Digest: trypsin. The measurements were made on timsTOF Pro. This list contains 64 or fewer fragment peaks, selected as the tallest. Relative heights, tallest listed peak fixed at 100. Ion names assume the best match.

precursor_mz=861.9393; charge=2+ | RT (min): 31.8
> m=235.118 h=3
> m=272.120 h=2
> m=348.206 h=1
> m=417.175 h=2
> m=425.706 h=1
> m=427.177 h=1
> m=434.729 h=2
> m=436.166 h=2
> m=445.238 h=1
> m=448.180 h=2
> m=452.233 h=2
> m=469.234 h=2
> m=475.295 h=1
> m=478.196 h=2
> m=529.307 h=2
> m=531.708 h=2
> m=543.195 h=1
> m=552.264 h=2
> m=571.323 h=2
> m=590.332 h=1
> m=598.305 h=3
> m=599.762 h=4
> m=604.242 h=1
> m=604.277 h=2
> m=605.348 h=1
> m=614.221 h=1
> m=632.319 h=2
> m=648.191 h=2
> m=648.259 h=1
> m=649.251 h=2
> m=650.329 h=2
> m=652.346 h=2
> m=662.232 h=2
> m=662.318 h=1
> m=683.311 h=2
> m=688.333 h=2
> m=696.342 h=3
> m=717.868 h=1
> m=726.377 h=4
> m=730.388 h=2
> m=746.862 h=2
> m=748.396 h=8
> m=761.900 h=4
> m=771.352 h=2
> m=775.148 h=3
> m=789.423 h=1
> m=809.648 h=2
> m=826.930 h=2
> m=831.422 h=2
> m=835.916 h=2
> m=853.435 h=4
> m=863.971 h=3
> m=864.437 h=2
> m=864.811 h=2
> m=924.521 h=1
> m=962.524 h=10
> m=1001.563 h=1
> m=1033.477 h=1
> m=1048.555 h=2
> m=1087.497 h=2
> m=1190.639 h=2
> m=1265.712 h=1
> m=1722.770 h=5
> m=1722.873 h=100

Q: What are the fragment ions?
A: [(272.120, "b3+"), (475.295, "y4+"), (529.307, "y10-H2O++"), (590.332, "y5+"), (648.259, "b6+"), (717.868, "y13-NH3++"), (726.377, "y13++"), (730.388, "y7-H2O+"), (748.396, "y7+"), (761.900, "y14++"), (853.435, "prec-NH3++"), (962.524, "y9+"), (1190.639, "y11+"), (1722.873, "prec+")]

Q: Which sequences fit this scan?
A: AEAFNDITLSADKATR (confidence 99%)

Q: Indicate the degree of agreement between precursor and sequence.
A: From the calculated m/z, 861.9365, an error of +3.3 ppm follows.

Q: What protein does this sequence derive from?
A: GAF domain-containing protein (CCNA_02362, A0A0H3CA94), residues 2 to 17.